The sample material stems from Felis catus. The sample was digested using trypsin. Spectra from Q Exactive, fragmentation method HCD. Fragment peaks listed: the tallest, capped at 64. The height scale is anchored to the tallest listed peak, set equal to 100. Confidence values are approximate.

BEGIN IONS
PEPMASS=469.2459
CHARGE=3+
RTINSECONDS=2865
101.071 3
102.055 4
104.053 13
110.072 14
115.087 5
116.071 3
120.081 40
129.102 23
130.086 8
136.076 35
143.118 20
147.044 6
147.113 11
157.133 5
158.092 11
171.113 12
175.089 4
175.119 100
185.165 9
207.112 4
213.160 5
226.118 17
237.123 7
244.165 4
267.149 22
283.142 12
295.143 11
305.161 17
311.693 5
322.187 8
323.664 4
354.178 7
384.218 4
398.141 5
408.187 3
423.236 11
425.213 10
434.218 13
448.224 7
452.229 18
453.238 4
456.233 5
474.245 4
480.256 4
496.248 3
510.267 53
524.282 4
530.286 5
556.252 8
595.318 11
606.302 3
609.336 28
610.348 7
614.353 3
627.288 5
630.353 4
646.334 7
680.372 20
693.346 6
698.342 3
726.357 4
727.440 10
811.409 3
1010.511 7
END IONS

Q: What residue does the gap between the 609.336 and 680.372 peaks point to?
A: The step is 71.036; alanine (A) has residue mass 71.037 and matches it.

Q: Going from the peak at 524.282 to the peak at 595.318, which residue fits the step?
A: The distance between the peaks is 71.036, which fits the residue mass of alanine (A), 71.037.

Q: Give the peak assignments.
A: 175.119 y1; 510.267 y4; 120.081 immonium F; 609.336 y5; 143.118 a2; 680.372 y6; 305.161 y2-NH3; 226.118 internal PQ; 104.053 immonium M; 283.142 internal PQG; 171.113 b2; 158.092 y1-NH3; 423.236 y3; 595.318 b7; 425.213 internal PQGAA; 322.187 y2; 556.252 internal PQGAAM; 354.178 internal APQG; 1010.511 y10; 524.282 b6; 726.357 b8; 101.071 immonium Q; 811.409 y7

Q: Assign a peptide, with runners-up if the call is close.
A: VAPQGAAMAVSTFR
Reliability: 0.99